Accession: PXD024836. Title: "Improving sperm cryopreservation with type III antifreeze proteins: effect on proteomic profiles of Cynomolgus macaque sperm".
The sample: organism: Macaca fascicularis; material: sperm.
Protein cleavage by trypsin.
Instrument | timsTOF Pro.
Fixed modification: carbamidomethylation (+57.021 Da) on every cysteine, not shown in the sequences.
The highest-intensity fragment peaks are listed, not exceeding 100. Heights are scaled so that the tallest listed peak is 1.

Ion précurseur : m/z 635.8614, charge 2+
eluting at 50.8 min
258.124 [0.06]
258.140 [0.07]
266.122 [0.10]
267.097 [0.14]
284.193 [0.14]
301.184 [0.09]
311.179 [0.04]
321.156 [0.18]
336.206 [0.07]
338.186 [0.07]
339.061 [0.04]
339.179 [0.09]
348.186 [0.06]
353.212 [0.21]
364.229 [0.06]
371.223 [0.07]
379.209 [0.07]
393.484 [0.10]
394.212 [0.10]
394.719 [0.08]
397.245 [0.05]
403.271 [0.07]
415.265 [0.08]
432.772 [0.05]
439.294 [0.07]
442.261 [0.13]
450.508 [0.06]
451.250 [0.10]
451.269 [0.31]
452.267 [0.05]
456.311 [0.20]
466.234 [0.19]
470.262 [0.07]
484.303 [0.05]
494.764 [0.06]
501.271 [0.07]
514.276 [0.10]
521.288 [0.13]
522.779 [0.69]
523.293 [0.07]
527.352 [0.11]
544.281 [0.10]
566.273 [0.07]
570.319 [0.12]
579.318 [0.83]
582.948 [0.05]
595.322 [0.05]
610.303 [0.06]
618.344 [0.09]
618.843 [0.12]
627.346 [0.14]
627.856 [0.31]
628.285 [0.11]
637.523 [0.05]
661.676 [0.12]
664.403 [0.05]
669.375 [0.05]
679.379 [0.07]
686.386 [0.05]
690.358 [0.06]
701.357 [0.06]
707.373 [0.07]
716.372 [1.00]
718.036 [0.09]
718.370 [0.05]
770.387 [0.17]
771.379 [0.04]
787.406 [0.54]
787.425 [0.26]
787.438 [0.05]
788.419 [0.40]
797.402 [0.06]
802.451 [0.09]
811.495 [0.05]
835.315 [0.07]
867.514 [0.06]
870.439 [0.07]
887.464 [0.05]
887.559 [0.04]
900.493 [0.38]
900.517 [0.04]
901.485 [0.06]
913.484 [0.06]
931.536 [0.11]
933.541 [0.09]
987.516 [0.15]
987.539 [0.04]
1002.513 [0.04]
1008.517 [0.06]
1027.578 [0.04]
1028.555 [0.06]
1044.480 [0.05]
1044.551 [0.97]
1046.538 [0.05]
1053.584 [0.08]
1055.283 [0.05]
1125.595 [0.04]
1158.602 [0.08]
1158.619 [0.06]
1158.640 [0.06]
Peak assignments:
338.186: y2 +YR
451.269: y3 +I
579.318: y4 +Q
716.372: y5 +H
787.425: y6 +A
394.212: y6++
900.493: y7 +L
987.539: y8 +S
1044.551: y9 +G
522.779: y9++
284.193: b3 +LLG
371.223: b4 +S
484.303: b5 +L
933.541: b9
321.156: y2-NH3
770.387: y6-NH3
514.276: y9-NH3++
570.319: y10-H2O++
353.212: b4-H2O
802.451: b8-H2O
456.311: a5
627.346: precursor-NH3++
266.122: int(HQ)
379.209: int(HQI)
Peptide: LLGSLAHQIYR
Estimated probability: 0.99
Mods: none
Elemental formula: C58H95N17O15
Calculated mass: 1269.7194 Da
Matched intensity: 50%
Bond coverage: 8 of 10
Termini: one end was not made by the enzyme